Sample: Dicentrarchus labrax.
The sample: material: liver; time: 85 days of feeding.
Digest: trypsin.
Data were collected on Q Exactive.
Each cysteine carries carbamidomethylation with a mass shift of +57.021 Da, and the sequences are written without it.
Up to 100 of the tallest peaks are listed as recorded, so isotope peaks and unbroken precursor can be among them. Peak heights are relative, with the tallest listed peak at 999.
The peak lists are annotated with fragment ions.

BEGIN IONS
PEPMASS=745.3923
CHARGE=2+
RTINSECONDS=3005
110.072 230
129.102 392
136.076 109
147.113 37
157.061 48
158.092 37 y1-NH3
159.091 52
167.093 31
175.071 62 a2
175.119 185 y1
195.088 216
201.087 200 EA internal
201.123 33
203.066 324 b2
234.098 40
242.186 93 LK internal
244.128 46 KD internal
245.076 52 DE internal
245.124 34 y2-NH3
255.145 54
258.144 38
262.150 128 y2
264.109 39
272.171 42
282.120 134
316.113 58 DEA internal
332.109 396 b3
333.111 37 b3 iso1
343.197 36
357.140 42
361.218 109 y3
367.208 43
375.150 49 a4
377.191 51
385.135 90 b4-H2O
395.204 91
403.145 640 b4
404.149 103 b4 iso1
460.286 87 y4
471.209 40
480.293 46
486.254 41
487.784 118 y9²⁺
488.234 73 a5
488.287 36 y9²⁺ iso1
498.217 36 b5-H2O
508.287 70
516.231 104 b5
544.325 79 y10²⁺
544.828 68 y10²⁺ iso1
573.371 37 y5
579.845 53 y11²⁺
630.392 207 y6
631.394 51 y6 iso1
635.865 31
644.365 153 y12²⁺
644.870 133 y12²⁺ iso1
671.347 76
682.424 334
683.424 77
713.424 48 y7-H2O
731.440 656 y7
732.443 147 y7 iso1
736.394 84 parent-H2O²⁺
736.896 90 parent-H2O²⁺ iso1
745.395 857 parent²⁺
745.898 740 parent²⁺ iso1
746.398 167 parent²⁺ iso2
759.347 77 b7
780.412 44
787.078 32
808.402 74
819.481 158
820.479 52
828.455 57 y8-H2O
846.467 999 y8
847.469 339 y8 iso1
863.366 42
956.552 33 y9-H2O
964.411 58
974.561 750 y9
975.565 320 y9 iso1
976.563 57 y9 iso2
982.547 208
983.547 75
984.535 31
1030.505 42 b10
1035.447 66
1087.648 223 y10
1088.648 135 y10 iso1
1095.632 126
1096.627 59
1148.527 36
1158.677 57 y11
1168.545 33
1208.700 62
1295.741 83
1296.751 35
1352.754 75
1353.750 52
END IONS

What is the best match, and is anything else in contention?
SDEALKDTGLVVSR
Confidence: fairly confident, 90%

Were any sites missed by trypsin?
Missed sites: 1, after K6.

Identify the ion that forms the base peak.
The peak at m/z 846.467 is the ion y8, which here means the last 8 residues (DTGLVVSR), charge 1+.

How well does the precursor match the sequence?
Calculated m/z: 745.3965; error: -5.6 ppm.

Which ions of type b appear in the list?
b2, b3, b4, b5, b7 and b10.